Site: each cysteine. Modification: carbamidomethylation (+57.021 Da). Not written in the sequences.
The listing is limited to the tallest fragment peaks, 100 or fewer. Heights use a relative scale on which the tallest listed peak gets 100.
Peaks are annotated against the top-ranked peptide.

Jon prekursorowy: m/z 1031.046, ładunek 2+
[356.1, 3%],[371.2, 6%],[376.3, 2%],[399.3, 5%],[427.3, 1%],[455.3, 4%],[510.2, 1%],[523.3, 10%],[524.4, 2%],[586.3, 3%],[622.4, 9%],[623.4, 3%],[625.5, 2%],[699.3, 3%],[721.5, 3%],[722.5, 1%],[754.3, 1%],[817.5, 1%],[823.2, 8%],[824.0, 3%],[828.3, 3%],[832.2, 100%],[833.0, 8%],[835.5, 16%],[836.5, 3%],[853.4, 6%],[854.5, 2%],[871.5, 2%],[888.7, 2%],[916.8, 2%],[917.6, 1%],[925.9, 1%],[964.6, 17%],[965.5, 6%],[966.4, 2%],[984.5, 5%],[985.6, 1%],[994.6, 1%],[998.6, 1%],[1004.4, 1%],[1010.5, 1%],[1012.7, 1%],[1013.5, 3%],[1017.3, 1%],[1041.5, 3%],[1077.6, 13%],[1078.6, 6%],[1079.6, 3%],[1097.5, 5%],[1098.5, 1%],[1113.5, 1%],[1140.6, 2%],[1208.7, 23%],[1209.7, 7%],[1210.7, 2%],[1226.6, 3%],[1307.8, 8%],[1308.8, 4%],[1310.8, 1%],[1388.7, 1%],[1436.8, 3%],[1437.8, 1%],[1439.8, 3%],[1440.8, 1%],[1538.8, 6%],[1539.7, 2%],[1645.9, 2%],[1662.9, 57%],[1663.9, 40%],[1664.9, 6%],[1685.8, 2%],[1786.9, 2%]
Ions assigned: {"376.3": "y4", "523.3": "y5 +F", "622.4": "y6 +V", "721.5": "y7 +V", "964.6": "y9 +EN", "1077.6": "y10 +L", "1208.7": "y11 +M", "1307.8": "y12 +V", "1436.8": "y13 +E", "1662.9": "y15 +PE", "832.2": "y15^2", "888.7": "y16^2 +I", "399.3": "b4", "754.3": "b7 +PEE", "853.4": "b8 +V", "984.5": "b9 +M", "1097.5": "b10 +L", "1226.6": "b11 +E", "1439.8": "b13 +NV", "1538.8": "b14 +V", "1685.8": "b15 +F", "1786.9": "b16 +T", "823.2": "y15-18^2", "371.2": "a4", "835.5": "y8 or b8-18", "524.4": "y5 13C", "623.4": "y6 13C", "722.5": "y7 13C", "854.5": "b8 13C", "965.5": "y9 13C", "985.6": "b9 13C", "1078.6": "y10 13C", "1098.5": "b10 13C", "1209.7": "y11 13C", "1308.8": "y12 13C", "1437.8": "y13 13C", "1440.8": "b13 13C", "1539.7": "b14 13C", "1663.9": "y15 13C"}
Call: DLGIPEEVMLENVVFTGAK (prob. 0.99)
Calculated mass: 2060.0500 Da
Cleavages seen: 13 of 18
Neutral mass: 2060.077 Da

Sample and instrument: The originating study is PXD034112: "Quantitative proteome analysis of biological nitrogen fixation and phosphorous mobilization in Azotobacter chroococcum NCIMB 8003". Label-free quantitative proteomics of the free-living diazotroph Azotobacter chroococcum grown under nitrogen-fixing (diazotrophic) and/or phosphorus-mobilizing conditions. Cells were sampled at matched growth and consumption rates to compare proteome changes between conditions. The dataset was later reanalysed to test how statistical methods affect functional enrichment. Sample conditions: organism: Azotobacter chroococcum; strain: NCIMB 8003; material: cells. Digestion protease: trypsin. For these measurements the instrument was Orbitrap Fusion and fragmentation was done by CID. Fragment m/z values are accurate only to about 0.5.